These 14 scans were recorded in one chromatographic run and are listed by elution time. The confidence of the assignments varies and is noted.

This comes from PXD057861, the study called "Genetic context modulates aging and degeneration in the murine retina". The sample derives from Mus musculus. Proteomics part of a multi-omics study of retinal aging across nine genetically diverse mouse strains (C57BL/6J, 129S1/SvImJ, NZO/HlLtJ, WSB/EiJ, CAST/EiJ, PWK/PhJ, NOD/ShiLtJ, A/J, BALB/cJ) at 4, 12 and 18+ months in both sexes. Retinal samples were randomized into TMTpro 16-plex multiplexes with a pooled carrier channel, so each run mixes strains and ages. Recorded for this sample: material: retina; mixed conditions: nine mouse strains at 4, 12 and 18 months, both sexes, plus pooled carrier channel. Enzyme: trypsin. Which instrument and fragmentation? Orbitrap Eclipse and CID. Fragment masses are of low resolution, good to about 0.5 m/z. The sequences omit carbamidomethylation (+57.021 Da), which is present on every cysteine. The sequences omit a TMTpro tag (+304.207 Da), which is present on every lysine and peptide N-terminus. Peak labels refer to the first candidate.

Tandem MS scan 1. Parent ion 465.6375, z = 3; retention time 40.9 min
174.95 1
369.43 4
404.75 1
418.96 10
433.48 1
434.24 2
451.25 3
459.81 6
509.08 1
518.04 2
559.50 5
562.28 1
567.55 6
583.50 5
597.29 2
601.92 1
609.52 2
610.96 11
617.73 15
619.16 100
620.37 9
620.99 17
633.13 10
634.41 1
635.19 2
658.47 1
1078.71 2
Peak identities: 559.50 = y5; 658.47 = y6; 369.43 = b1 2+; 418.96 = b2 2+; 518.04 = b4 2+; 567.55 = b5 2+; 610.96 = b6 2+; 459.81 = precursor-H2O 3+
Suggested sequence: KVPTVSR
ID confidence: 99%
Precursor neutral mass: 1393.891 Da

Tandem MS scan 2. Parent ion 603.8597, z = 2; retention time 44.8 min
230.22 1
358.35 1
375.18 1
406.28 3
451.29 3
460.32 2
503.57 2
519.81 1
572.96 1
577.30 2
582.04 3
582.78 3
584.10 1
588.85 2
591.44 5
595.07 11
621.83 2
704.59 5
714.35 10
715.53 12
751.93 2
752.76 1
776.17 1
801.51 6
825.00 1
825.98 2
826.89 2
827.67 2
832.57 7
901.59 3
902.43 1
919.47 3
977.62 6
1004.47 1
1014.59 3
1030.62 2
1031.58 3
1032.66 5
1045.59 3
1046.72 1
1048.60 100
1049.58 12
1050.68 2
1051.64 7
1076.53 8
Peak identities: 801.51 = y7; 406.28 = b1; 591.44 = b3; 704.59 = b4; 832.57 = b5; 919.47 = b6; 1032.66 = b7; 901.59 = b6-H2O; 1014.59 = b7-H2O; 595.07 = precursor-H2O 2+; 902.43 = b6-H2O isotope
Suggested sequence: TGQLQSIR
ID confidence: 99%
Precursor neutral mass: 1205.705 Da | Peptide ends: one end was not made by the enzyme

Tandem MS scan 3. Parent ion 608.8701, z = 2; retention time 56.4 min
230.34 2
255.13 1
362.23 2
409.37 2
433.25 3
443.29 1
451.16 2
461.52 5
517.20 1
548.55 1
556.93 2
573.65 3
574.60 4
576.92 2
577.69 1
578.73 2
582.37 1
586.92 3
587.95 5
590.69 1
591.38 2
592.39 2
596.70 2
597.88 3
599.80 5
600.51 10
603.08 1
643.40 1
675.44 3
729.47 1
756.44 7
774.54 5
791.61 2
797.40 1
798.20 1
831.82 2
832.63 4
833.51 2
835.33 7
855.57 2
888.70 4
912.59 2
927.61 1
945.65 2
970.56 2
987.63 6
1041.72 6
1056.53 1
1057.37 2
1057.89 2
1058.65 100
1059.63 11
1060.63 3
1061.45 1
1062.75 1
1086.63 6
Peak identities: 756.44 = y7; 855.57 = y8; 362.23 = b1; 461.52 = b2; 574.60 = b3; 675.44 = b4; 774.54 = b5; 888.70 = b6; 433.25 = a2
Suggested sequence: GVLTVNGPR
ID confidence: 99%
Precursor neutral mass: 1215.726 Da | Peptide ends: one end was not made by the enzyme

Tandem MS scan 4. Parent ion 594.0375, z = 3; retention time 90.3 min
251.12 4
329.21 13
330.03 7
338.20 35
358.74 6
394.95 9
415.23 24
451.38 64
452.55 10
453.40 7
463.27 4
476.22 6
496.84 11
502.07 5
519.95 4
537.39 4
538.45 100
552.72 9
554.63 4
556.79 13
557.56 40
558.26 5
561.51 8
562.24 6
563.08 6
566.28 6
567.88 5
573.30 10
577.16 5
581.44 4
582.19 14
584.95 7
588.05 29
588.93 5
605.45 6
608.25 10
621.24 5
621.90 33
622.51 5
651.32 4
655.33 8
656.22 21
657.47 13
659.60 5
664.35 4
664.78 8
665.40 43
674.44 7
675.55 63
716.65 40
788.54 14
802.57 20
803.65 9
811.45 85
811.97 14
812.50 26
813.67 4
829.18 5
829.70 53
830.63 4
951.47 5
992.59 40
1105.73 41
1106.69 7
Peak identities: 451.38 = y1; 538.45 = y2; 675.55 = y3; 338.20 = y3 2+; 788.54 = y4; 394.95 = y4 2+; 951.47 = y5; 561.51 = y7 2+; 659.60 = b4; 716.65 = b5; 829.70 = b6; 415.23 = b6 2+; 992.59 = b7; 496.84 = b7 2+; 1105.73 = b8; 621.90 = b9 2+; 665.40 = b10 2+; 452.55 = y1 isotope; 830.63 = b6 isotope; 1106.69 = b8 isotope
Suggested sequence: LGIAGLYLHSK
ID confidence: 99%
Precursor neutral mass: 1779.091 Da | Peptide ends: one end was not made by the enzyme

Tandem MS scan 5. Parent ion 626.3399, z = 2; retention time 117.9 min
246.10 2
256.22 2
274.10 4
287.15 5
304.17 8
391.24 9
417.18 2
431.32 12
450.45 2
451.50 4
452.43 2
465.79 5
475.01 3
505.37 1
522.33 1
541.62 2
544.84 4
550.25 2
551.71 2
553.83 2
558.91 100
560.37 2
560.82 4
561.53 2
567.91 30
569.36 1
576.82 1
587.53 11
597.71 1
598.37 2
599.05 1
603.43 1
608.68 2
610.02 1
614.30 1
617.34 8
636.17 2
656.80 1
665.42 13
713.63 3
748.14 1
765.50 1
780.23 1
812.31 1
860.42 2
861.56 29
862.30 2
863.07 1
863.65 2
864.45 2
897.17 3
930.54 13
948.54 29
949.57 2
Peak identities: 304.17 = y2; 391.24 = y3; 587.53 = y5; 665.42 = b3; 861.56 = b5; 948.54 = b6; 287.15 = y2-NH3; 930.54 = b6-H2O; 617.34 = precursor-H2O 2+; 949.57 = b6 isotope
Suggested sequence: SLCPVSWV
ID confidence: 98%
Precursor neutral mass: 1250.665 Da | Peptide ends: one end was not made by the enzyme

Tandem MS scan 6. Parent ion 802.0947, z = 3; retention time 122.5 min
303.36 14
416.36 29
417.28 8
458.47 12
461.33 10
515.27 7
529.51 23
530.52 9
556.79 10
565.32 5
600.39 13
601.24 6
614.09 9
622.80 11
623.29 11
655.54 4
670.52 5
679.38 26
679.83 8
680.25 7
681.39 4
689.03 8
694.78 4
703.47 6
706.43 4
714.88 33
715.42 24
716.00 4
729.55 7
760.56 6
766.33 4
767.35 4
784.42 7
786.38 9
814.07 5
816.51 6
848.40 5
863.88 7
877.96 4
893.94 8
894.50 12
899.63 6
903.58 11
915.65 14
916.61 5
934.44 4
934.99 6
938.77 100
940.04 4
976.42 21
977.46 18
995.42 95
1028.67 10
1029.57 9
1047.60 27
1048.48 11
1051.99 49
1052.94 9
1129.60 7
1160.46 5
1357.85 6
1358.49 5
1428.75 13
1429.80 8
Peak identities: 303.36 = y2; 416.36 = y3; 529.51 = y4; 600.39 = y5; 729.55 = y6; 816.51 = y7; 976.42 = y8; 1047.60 = y9; 689.03 = y12 2+; 461.33 = b2; 915.65 = b6; 458.47 = b6 2+; 1028.67 = b7; 1129.60 = b8; 622.80 = b9 2+; 1357.85 = b10; 679.38 = b10 2+; 1428.75 = b11; 714.88 = b11 2+; 938.77 = b15 2+; 995.42 = b16 2+; 1051.99 = b17 2+; 655.54 = b4-H2O; 614.09 = b9-H2O 2+; 670.52 = b10-H2O 2+; 786.38 = b5 or b12-H2O 2+; 417.28 = y3 isotope; 601.24 = y5 isotope; 916.61 = b6 isotope; 1048.48 = y9 isotope; 1429.80 = b11 isotope
Suggested sequence: GVPDLELTDIACSEALLQR
ID confidence: 99%
Precursor neutral mass: 2403.262 Da | Peptide ends: one end was not made by the enzyme

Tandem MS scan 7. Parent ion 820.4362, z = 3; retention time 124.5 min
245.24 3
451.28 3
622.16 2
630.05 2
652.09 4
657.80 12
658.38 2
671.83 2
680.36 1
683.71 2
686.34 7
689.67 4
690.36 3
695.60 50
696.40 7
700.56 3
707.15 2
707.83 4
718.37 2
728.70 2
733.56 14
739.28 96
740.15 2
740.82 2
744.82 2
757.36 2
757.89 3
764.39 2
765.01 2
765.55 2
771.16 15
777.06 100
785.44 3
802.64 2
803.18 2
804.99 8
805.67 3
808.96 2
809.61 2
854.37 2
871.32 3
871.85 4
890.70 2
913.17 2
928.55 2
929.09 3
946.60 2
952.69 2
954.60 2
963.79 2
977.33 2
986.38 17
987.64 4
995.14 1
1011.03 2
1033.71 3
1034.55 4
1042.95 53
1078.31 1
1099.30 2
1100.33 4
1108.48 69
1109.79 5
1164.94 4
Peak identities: 245.24 = y2; 707.15 = b10 2+; 757.36 = b11 2+; 986.38 = b15 2+; 1042.95 = b16 2+; 1108.48 = b17 2+; 1109.79 = b7-H2O; 657.80 = y12-H2O 2+ or b15 3+
Suggested sequence: IITHPNFNGNTLDNDIMLI
ID confidence: 70%
Could also be: other [30%]
Precursor neutral mass: 2458.287 Da

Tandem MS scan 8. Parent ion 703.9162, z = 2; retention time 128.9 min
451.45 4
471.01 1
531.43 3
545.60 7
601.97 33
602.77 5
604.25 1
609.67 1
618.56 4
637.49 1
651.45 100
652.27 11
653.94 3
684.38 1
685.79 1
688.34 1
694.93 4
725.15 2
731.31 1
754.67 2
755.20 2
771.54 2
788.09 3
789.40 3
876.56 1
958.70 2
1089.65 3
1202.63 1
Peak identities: 789.40 = y8; 531.43 = b2; 618.56 = b3; 958.70 = b7; 1089.65 = b8; 694.93 = precursor-H2O 2+
Suggested sequence: LLSPGSVMLVS
ID confidence: 90%
Precursor neutral mass: 1405.818 Da | Peptide ends: one end was not made by the enzyme

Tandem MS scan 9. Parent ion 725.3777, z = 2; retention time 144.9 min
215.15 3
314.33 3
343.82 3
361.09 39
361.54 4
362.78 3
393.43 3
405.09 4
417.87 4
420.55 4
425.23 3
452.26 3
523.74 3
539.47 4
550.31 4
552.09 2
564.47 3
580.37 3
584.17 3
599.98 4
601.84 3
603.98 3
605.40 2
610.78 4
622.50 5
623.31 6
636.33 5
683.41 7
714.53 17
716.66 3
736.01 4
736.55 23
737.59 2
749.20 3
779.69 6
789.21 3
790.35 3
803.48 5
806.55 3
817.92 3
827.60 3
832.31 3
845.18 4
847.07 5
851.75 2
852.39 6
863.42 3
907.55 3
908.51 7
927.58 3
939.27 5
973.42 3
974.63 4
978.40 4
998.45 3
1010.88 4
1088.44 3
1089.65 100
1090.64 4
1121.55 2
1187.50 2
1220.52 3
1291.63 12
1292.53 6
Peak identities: 361.09 = y2; 623.31 = y4; 736.55 = y5; 998.45 = y7; 452.26 = b1; 714.53 = b3; 827.60 = b4; 974.63 = b5; 1089.65 = b6; 605.40 = y4-H2O; 737.59 = y5 isotope; 1090.64 = b6 isotope
Suggested sequence: FFDIFDWR
ID confidence: 99%
Precursor neutral mass: 1448.741 Da | Peptide ends: one end was not made by the enzyme

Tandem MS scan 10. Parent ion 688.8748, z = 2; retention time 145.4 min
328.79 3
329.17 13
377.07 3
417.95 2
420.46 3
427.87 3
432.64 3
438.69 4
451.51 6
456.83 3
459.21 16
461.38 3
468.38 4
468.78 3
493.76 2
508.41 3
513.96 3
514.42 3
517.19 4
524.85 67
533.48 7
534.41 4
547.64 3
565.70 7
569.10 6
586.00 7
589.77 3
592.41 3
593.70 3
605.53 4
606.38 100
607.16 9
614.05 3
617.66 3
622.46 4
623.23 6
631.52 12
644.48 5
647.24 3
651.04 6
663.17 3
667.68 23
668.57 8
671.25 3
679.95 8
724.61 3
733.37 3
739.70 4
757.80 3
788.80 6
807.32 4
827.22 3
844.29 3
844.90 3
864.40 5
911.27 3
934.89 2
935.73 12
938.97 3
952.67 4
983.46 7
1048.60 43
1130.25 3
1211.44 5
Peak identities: 329.17 = y2; 844.29 = y7; 533.48 = b2; 864.40 = b5; 935.73 = b6; 1048.60 = b7
Suggested sequence: DIPFSAIYF
ID confidence: 80%
Could also be: other [20%]
Precursor neutral mass: 1375.735 Da

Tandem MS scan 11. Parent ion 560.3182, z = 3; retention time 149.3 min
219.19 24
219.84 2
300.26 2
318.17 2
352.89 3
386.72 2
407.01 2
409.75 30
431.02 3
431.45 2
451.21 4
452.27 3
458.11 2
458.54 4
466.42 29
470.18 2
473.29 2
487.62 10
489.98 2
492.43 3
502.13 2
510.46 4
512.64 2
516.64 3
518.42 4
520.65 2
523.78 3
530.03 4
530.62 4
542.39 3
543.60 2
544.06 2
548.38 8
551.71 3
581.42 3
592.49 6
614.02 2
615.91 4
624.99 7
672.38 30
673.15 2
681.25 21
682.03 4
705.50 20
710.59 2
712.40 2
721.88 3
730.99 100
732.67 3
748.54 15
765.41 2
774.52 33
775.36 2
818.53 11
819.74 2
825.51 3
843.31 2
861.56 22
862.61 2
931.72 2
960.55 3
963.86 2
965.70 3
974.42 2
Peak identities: 219.19 = y2; 518.42 = y5; 748.54 = y7; 861.56 = y8; 592.49 = b3; 705.50 = b4; 818.53 = b5; 409.75 = b5 2+; 466.42 = b6 2+; 581.42 = b8 2+; 624.99 = b9 2+; 681.25 = b10 2+; 730.99 = b11 2+; 774.52 = b12 2+; 300.26 = y3-H2O; 672.38 = b10-H2O 2+; 862.61 = y8 isotope
Suggested sequence: ATDLLLDDSLVSL
ID confidence: 99%
Precursor neutral mass: 1677.933 Da | Peptide ends: one end was not made by the enzyme

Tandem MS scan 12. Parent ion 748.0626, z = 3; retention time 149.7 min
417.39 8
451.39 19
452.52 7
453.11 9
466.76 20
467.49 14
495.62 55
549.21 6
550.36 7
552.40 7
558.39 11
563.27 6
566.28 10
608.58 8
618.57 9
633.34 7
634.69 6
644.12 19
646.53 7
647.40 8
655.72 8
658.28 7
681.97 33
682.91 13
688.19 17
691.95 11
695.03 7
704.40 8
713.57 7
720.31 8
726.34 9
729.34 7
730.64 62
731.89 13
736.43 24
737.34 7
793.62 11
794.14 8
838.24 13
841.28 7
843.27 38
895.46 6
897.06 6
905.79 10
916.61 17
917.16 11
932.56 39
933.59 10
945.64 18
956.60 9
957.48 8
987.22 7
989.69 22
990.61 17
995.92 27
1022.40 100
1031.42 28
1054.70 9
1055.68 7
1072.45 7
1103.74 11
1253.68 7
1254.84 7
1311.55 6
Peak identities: 558.39 = y5; 956.60 = y9; 1253.68 = y12; 736.43 = b5; 417.39 = b6 2+; 932.56 = b7; 989.69 = b8; 495.62 = b8 2+; 608.58 = b10 2+; 644.12 = b11 2+; 793.62 = b14 2+; 843.27 = b15 2+; 916.61 = b16 2+; 995.92 = b18 2+; 1031.42 = b19 2+; 1022.40 = b19-H2O 2+; 737.34 = b5 isotope; 933.59 = b7 isotope; 990.61 = b8 isotope
Suggested sequence: LGFGGPVGPEAGLEVFGTAY
ID confidence: 90%
Precursor neutral mass: 2241.166 Da | Peptide ends: one end was not made by the enzyme

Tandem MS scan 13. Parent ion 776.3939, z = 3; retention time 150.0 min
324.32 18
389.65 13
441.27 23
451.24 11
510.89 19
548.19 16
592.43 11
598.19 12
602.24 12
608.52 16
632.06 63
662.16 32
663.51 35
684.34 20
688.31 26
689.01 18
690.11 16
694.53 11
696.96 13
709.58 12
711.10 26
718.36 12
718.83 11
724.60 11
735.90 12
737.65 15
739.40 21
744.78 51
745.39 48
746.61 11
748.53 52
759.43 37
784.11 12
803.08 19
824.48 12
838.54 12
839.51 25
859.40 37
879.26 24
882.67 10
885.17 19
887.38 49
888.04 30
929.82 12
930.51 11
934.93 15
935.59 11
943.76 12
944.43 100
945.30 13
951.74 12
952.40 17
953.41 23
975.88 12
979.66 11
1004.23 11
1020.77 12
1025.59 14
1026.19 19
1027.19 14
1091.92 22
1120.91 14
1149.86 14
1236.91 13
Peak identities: 441.27 = y3; 724.60 = y6; 839.51 = y7; 952.40 = y8; 1236.91 = y12; 592.43 = b3; 1020.77 = b6; 632.06 = b10 2+; 744.78 = b12 2+; 859.40 = b14 2+; 887.38 = b15 2+; 944.43 = b16 2+; 1025.59 = b17 2+
Suggested sequence: ATDWNQAGGGLLDLGIYCV
ID confidence: 90%
Precursor neutral mass: 2326.160 Da | Peptide ends: one end was not made by the enzyme

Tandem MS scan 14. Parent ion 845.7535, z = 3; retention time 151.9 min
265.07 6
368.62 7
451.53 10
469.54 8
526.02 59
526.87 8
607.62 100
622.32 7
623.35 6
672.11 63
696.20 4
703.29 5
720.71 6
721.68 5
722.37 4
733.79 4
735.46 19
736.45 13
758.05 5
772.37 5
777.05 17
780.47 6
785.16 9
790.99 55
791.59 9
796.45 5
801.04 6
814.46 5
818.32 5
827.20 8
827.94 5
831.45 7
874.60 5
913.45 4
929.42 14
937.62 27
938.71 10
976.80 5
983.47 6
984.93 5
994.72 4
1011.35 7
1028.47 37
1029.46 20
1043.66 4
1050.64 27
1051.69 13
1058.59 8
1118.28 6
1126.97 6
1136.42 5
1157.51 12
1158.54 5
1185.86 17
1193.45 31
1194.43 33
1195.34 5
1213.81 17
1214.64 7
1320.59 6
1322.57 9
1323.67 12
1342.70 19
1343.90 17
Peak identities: 265.07 = y2; 696.20 = y6; 983.47 = y9; 1193.45 = y11; 1322.57 = y12; 622.32 = b3; 735.46 = b4; 937.62 = b6; 1050.64 = b7; 526.02 = b7 2+; 1213.81 = b8; 607.62 = b8 2+; 1342.70 = b9; 672.11 = b9 2+; 777.05 = b11 2+; 1028.47 = b16 2+; 1185.86 = b19 2+; 938.71 = b6 isotope; 1051.69 = b7 isotope; 1214.64 = b8 isotope
Suggested sequence: FVAISDLYEPIDDGSESQVF
ID confidence: 90%
Precursor neutral mass: 2534.239 Da | Peptide ends: one end was not made by the enzyme